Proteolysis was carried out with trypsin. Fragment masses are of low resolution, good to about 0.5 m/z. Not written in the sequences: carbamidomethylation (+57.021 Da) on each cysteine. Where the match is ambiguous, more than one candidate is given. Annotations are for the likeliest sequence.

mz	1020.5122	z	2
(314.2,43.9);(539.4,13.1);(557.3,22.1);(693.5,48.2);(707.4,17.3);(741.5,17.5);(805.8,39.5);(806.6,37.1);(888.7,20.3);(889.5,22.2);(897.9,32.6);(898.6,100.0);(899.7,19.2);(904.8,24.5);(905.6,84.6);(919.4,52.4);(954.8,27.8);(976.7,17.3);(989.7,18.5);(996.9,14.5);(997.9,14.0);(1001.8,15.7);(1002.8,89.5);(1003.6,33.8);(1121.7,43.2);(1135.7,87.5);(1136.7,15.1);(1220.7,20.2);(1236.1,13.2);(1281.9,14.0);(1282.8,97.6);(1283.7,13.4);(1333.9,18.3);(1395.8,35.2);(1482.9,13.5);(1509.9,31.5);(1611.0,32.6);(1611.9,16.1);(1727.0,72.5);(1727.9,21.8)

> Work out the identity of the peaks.
y2+ +ER[+10.0083] 314.2
y4+ +QD 557.3
y5+ +K[+8.0142] 693.5
y9+ 1135.7
y10+ +F 1282.8
y11+ +L 1395.8
y12+ +N 1509.9
y13+ +T 1611.0
y15++ +GQ 898.6
b15+ 1727.0
y4-H2O+ 539.4
y7-NH3+ 888.7
y15-H2O++ 889.5
b7-NH3+ 741.5
y7+ or b8+ 905.6
y9+ isotope 1136.7
y10+ isotope 1283.7
b15+ isotope 1727.9

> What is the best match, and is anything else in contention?
* MIGQTNLFDDVLK[+8.0142]QDER[+10.0083] (very strong, 99%)

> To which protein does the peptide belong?
Uncharacterized protein (NWMN_1244, A0A0H3K8I0), residues 1 to 17.

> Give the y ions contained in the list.
y2, y4, y5, y9, y10, y11, y12, y13 and y15.

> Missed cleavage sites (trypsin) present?
None were missed.